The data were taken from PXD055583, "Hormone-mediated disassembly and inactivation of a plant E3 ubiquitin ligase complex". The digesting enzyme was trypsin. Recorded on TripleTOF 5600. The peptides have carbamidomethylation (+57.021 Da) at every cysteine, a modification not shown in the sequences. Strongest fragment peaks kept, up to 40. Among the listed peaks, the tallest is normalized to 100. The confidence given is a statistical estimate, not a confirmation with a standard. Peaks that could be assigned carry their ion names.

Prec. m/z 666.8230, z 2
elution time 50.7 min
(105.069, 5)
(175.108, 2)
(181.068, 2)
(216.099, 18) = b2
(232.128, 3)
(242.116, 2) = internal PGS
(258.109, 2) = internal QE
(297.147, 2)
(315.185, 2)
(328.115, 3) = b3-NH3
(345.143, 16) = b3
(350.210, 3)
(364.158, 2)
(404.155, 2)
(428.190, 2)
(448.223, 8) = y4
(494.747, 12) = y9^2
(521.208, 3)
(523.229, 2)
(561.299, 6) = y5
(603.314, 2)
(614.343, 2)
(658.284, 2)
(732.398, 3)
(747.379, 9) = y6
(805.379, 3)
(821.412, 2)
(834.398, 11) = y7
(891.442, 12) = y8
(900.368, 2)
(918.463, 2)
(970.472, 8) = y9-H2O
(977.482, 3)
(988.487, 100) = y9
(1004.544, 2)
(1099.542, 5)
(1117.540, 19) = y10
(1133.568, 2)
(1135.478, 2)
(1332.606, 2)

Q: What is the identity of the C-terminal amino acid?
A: R, arginine.

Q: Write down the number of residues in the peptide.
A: Residues: 12.

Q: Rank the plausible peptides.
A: SQEPGSWISEGR [0.99]